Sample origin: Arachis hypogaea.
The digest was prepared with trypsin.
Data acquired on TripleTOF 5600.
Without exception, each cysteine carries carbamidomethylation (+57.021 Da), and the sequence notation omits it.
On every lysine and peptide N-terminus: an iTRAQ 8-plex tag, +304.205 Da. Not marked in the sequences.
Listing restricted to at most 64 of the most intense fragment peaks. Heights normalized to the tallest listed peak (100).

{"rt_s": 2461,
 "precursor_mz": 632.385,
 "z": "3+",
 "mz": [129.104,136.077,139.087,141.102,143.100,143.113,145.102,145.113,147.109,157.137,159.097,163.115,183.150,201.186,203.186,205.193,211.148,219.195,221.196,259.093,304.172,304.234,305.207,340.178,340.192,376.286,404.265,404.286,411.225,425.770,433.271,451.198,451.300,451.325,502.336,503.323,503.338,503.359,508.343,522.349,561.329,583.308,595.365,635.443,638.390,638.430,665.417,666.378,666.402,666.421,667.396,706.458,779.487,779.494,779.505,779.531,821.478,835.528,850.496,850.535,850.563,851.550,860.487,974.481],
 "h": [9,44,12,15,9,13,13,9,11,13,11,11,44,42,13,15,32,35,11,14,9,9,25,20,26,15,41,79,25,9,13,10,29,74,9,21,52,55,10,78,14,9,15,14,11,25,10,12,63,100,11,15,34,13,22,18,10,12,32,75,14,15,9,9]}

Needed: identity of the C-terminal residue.
Lysine (K).

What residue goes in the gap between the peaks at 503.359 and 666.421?
The match is tyrosine (Y): gap 163.062, residue mass 163.063.

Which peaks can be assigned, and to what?
136.077 is imm. Y, 340.192 is PIE internal, 376.286 is a1, 404.286 is b1, 451.325 is y1, 503.359 is b2, 522.349 is y2, 635.443 is y3, 638.430 is a3, 666.421 is b3, 779.494 is b4, 835.528 is y5, 850.535 is b5

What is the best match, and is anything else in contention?
1) VVYIAPIEALAK (99%)

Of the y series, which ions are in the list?
y1, y2, y3 and y5.